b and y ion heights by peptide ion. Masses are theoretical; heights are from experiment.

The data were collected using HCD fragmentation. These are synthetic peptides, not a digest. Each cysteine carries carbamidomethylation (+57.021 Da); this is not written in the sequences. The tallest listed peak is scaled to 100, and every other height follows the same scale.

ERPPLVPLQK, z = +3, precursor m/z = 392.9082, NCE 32
147.113 (Intensität 8)(y1) 192.106 (Intensität 1)(b3^2+) 240.632 (Intensität 8)(b4^2+) 243.158 (Intensität 34)(y4^2+) 275.171 (Intensität 24)(y2)
286.151 (Intensität 21)(b2) 292.692 (Intensität 1)(y5^2+) 297.174 (Intensität 1)(b5^2+) 346.708 (Intensität 1)(b6^2+) 383.204 (Intensität 39)(b3)
388.255 (Intensität 20)(y3) 480.257 (Intensität 1)(b4) 485.308 (Intensität 75)(y4) 584.377 (Intensität 7)(y5) 593.341 (Intensität 100)(b5)
692.409 (Intensität 8)(b6) 697.461 (Intensität 1)(y6)

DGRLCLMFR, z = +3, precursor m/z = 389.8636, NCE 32
175.119 (Intensität 100)(y1) 301.639 (Intensität 6)(b5^2+) 322.187 (Intensität 72)(y2) 329.157 (Intensität 30)(b3) 442.241 (Intensität 20)(b4)
453.228 (Intensität 85)(y3) 498.268 (Intensität 4)(y7^2+) 526.778 (Intensität 14)(y8^2+) 566.312 (Intensität 33)(y4) 602.271 (Intensität 38)(b5)
715.356 (Intensität 6)(b6) 726.343 (Intensität 5)(y5)

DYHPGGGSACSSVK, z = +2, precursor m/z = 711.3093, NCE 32
147.113 (Intensität 5)(y1) 246.181 (Intensität 2)(y2) 333.213 (Intensität 2)(y3) 416.156 (Intensität 65)(b3) 420.245 (Intensität 2)(y4)
501.690 (Intensität 1)(b10^2+) 503.735 (Intensität 14)(y11^2+) 572.264 (Intensität 15)(y12^2+) 580.276 (Intensität 2)(y5) 651.313 (Intensität 2)(y6)
653.796 (Intensität 4)(y13^2+) 795.367 (Intensität 2)(y8) 842.343 (Intensität 5)(b9) 852.388 (Intensität 5)(y9) 909.409 (Intensität 11)(y10)
1006.462 (Intensität 100)(y11) 1176.438 (Intensität 3)(b12) 1275.506 (Intensität 2)(b13)

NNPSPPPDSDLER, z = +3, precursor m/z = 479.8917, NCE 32
175.119 (Intensität 33)(y1) 229.093 (Intensität 22)(b2) 304.162 (Intensität 27)(y2) 416.196 (Intensität 14)(y7^2+) 417.246 (Intensität 45)(y3)
464.722 (Intensität 43)(y8^2+) 510.231 (Intensität 11)(b5) 513.249 (Intensität 11)(y9^2+) 532.273 (Intensität 22)(y4) 619.305 (Intensität 57)(y5)
734.332 (Intensität 43)(y6) 831.384 (Intensität 100)(y7) 928.437 (Intensität 35)(y8)

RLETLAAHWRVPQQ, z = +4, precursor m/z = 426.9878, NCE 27
147.076 (Intensität 39)(y1) 270.192 (Intensität 43)(b2) 314.182 (Intensität 10)(y5^2+) 372.188 (Intensität 10)(y3) 399.235 (Intensität 52)(b3)
407.222 (Intensität 7)(y6^2+) 412.232 (Intensität 9)(b10^3+) 445.254 (Intensität 12)(b11^3+) 446.754 (Intensität 6)(b8^2+) 475.751 (Intensität 21)(y7^2+)
477.605 (Intensität 19)(b12^3+) 500.283 (Intensität 82)(b4) 520.292 (Intensität 100)(b13^3+) 546.789 (Intensität 46)(y9^2+) 603.331 (Intensität 19)(y10^2+)
613.367 (Intensität 8)(b5) 617.844 (Intensität 5)(b10^2+) 627.357 (Intensität 6)(y5) 653.854 (Intensität 9)(y11^2+) 667.378 (Intensität 19)(b11^2+)
684.404 (Intensität 7)(b6) 779.934 (Intensität 7)(b13^2+) 813.437 (Intensität 18)(y6) 892.500 (Intensität 4)(b8)

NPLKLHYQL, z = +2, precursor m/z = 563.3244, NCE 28
132.102 (Intensität 6)(y1) 212.103 (Intensität 17)(b2) 260.160 (Intensität 20)(y2) 325.187 (Intensität 27)(b3) 352.216 (Intensität 2)(b6^2+)
401.235 (Intensität 1)(y6^2+) 423.224 (Intensität 16)(y3) 433.748 (Intensität 26)(b7^2+) 453.282 (Intensität 6)(b4) 457.777 (Intensität 12)(y7^2+)
497.777 (Intensität 71)(b8^2+) 506.303 (Intensität 100)(y8^2+) 560.283 (Intensität 19)(y4) 566.366 (Intensität 11)(b5) 673.367 (Intensität 23)(y5)
703.425 (Intensität 23)(b6) 801.462 (Intensität 40)(y6) 866.488 (Intensität 23)(b7) 914.546 (Intensität 22)(y7) 994.547 (Intensität 3)(b8)
1011.599 (Intensität 5)(y8)

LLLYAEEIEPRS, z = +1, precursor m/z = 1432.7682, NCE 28
340.259 (Intensität 3)(b3) 359.204 (Intensität 100)(y3) 601.330 (Intensität 17)(y5) 703.403 (Intensität 3)(b6) 730.373 (Intensität 21)(y6)
832.445 (Intensität 14)(b7) 930.453 (Intensität 3)(y8) 945.529 (Intensität 6)(b8) 1074.572 (Intensität 7)(b9) 1093.516 (Intensität 3)(y9)
1206.600 (Intensität 3)(y10) 1327.726 (Intensität 12)(b11)

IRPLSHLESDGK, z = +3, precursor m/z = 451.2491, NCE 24
147.113 (Intensität 4)(y1) 204.134 (Intensität 56)(y2) 270.192 (Intensität 4)(b2) 284.184 (Intensität 1)(b5^2+) 319.161 (Intensität 1)(y3)
324.664 (Intensität 2)(y6^2+) 352.714 (Intensität 30)(b6^2+) 393.193 (Intensität 6)(y7^2+) 406.193 (Intensität 6)(y4) 409.256 (Intensität 14)(b7^2+)
436.709 (Intensität 1)(y8^2+) 473.777 (Intensität 18)(b8^2+) 480.329 (Intensität 4)(b4) 493.251 (Intensität 1)(y9^2+) 517.293 (Intensität 5)(b9^2+)
535.236 (Intensität 19)(y5) 541.777 (Intensität 7)(y10^2+) 567.361 (Intensität 13)(b5) 574.807 (Intensität 100)(b10^2+) 603.317 (Intensität 13)(b11^2+)
619.828 (Intensität 1)(y11^2+) 648.320 (Intensität 21)(y6) 704.420 (Intensität 12)(b6) 785.379 (Intensität 1)(y7) 817.504 (Intensität 2)(b7)
872.411 (Intensität 1)(y8) 946.547 (Intensität 1)(b8)

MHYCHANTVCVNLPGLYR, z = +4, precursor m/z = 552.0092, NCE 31
175.119 (Intensität 7)(y1) 269.107 (Intensität 7)(b2) 303.174 (Intensität 31)(y5^2+) 338.182 (Intensität 1)(y2) 359.716 (Intensität 1)(y6^2+)
425.500 (Intensität 1)(b10^3+) 451.266 (Intensität 2)(y3) 457.673 (Intensität 2)(b7^2+) 466.272 (Intensität 1)(y8^2+) 508.197 (Intensität 14)(b8^2+)
508.288 (Intensität 22)(y4) 534.232 (Intensität 2)(b13^3+) 557.732 (Intensität 16)(b9^2+) 605.341 (Intensität 100)(y5) 637.747 (Intensität 40)(b10^2+)
646.310 (Intensität 3)(y16^3+) 687.281 (Intensität 5)(b11^2+) 718.425 (Intensität 5)(y6) 744.302 (Intensität 11)(b12^2+) 800.297 (Intensität 1)(b6)
832.468 (Intensität 2)(y7) 914.340 (Intensität 1)(b7) 1015.387 (Intensität 1)(b8) 1114.456 (Intensität 6)(b9)

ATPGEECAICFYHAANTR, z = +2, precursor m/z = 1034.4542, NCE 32
173.092 (Intensität 2)(b2) 175.119 (Intensität 5)(y1) 276.167 (Intensität 3)(y2) 390.210 (Intensität 9)(y3) 461.247 (Intensität 13)(y4)
532.284 (Intensität 23)(y5) 669.343 (Intensität 32)(y6) 742.332 (Intensität 3)(y12^2+) 806.853 (Intensität 5)(y13^2+) 832.406 (Intensität 26)(y7)
871.375 (Intensität 3)(y14^2+) 899.885 (Intensität 4)(y15^2+) 948.412 (Intensität 100)(y16^2+) 979.474 (Intensität 23)(y8) 1139.505 (Intensität 64)(y9)
1252.589 (Intensität 30)(y10) 1323.626 (Intensität 19)(y11) 1483.657 (Intensität 23)(y12) 1612.699 (Intensität 10)(y13) 1895.816 (Intensität 4)(y16)

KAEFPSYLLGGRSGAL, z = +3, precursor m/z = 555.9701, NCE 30
132.102 (Intensität 18)(y1) 200.139 (Intensität 6)(b2) 203.139 (Intensität 2)(y2) 309.172 (Intensität 1)(y7^2+) 329.182 (Intensität 2)(b3)
365.714 (Intensität 10)(y8^2+) 412.203 (Intensität 1)(b7^2+) 468.745 (Intensität 2)(b8^2+) 476.250 (Intensität 7)(b4) 525.287 (Intensität 1)(b9^2+)
547.304 (Intensität 15)(y11^2+) 560.315 (Intensität 13)(y6) 617.337 (Intensität 100)(y7) 660.335 (Intensität 11)(b6) 730.421 (Intensität 45)(y8)
732.386 (Intensität 2)(b14^2+) 767.904 (Intensität 5)(b15^2+) 769.404 (Intensität 1)(y15^2+) 823.398 (Intensität 42)(b7) 843.505 (Intensität 6)(y9)
936.483 (Intensität 26)(b8)